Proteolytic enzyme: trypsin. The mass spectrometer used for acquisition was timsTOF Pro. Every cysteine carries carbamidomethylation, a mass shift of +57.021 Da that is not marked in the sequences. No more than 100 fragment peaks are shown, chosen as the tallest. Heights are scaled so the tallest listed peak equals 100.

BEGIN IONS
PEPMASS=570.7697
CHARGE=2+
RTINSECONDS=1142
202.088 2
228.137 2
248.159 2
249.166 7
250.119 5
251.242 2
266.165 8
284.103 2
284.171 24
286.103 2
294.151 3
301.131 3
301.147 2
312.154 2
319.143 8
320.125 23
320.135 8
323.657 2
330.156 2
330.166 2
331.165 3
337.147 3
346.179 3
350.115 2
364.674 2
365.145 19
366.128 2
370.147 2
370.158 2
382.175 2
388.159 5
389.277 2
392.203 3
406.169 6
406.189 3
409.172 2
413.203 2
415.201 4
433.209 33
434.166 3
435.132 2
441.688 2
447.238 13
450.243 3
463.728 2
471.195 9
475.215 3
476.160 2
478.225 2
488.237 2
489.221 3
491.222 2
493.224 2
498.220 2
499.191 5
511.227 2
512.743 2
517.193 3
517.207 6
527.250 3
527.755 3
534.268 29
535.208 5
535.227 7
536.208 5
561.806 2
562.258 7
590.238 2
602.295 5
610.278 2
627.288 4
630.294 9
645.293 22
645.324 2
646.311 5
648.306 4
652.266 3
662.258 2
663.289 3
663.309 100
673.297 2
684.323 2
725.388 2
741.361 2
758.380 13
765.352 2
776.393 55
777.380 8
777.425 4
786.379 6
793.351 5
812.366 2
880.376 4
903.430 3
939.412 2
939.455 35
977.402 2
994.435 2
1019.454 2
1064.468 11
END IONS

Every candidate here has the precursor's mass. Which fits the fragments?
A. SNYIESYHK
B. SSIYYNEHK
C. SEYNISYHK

A
Per candidate, the matched b and y ions number 10 for A, 3 for B and 5 for C.

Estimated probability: 99%
Explained peaks: 663.309 = y5, 776.393 = y6, 939.455 = y7, 534.268 = y4, 284.171 = y2, 645.293 = y5-H2O, 365.145 = b3, 758.380 = y6-H2O, 447.238 = y3, 562.258 = prec-NH3++, 517.207 = int(ESYH), 388.159 = int(SYH), 337.147 = a3, 301.131 = int(YH), 527.755 = y8++ isotope, 527.250 = y8++, 590.238 = b5-NH3, 478.225 = b4, 312.154 = int(IES-H2O), 330.166 = int(IES), 370.147 = int(SYH-H2O), 994.435 = b8, 977.402 = b8-NH3